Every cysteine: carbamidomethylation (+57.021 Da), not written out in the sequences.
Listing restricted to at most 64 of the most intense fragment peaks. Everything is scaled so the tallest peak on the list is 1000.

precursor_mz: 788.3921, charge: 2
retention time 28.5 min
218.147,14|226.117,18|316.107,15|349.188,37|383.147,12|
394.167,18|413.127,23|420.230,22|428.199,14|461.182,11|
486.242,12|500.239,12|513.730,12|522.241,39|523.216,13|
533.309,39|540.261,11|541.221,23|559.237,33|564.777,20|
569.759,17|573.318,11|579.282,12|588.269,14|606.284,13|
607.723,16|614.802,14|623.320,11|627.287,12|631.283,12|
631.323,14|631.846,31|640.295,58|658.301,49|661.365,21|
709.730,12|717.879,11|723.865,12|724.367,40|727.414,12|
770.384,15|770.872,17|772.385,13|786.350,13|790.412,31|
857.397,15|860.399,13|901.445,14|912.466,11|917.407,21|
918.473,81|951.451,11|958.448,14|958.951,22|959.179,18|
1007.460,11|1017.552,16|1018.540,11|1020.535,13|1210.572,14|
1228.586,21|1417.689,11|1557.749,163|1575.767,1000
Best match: EGEDKVQEQIAMAK
Conf.: 99%
Lower-ranked matches: none close
Modified residues: none | Formula: C65H110N18O25S | Calculated monoisotopic mass: 1574.7610 Da | Intensity explained: 66% | Bond coverage: 10 of 13 | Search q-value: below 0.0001 | Protein: Acyl-CoA dehydrogenase (SAMN05444388_102312, A0A1M5IYV0) | Protein's organism: Flavobacterium johnsoniae | Precursor neutral mass: 1574.770 Da | Stretches of unproven order: G2-D4, A13-K14
What each peak is: {"218.15": "y2", "349.19": "y3", "413.13": "b4-H2O", "420.23": "y4", "513.73": "b9-NH3^2+", "522.24": "b9^2+", "533.31": "y5", "541.22": "b5-H2O", "559.24": "b5", "573.32": "y10^2+", "640.30": "b6-H2O", "658.30": "b6", "661.37": "y6", "723.87": "y13^2+", "786.35": "b7", "790.41": "y7", "901.45": "y8-NH3", "918.47": "y8", "1017.55": "y9", "1210.57": "b11-NH3", "1575.77": "parent"}

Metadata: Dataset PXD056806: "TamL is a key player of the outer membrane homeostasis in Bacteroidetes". Material from Flavobacterium johnsoniae was analysed. Sample conditions: medium: CYE medium. Protease for the digest: trypsin. Analysis was carried out on timsTOF Pro.